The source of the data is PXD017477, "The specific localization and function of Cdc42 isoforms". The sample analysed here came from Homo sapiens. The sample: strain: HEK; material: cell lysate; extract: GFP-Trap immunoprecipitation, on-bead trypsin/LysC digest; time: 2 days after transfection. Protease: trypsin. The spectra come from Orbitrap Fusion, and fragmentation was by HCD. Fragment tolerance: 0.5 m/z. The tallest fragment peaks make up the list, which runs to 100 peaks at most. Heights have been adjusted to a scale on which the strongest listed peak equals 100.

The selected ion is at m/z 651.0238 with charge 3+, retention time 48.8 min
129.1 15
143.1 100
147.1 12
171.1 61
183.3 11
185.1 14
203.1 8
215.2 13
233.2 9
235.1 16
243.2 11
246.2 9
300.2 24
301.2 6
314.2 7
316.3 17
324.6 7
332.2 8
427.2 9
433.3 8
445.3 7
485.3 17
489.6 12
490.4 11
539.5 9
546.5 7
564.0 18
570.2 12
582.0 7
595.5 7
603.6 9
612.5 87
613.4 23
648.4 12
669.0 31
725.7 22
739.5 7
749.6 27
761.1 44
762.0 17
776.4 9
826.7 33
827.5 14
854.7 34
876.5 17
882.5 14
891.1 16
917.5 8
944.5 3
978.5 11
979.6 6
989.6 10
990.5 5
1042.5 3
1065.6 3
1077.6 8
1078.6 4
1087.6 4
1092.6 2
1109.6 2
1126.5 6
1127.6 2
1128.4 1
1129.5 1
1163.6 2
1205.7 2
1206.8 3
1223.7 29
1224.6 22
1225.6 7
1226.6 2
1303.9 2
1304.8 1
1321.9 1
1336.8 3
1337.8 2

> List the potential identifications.
GLEMALLPHLHEHNLVK
Conf.: high, 99%

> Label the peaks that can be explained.
- 129.1: y1-H2O
- 143.1: a2
- 147.1: y1
- 171.1: b2
- 246.2: y2
- 300.2: b3
- 564.0: y9²⁺
- 612.5: y10²⁺
- 669.0: y11²⁺
- 725.7: y12²⁺
- 739.5: y6
- 761.1: y13²⁺
- 826.7: y14²⁺
- 876.5: y7
- 891.1: y15²⁺
- 944.5: b9-H2O
- 989.6: y8
- 990.5: y8 iso1
- 1126.5: y9
- 1127.6: y9 iso1
- 1223.7: y10
- 1224.6: y10 iso1
- 1336.8: y11
- 1337.8: y11 iso1

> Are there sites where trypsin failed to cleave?
Zero.

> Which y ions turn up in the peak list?
y1, y2, y6, y7, y8, y9, y10, y11, y12, y13, y14 and y15.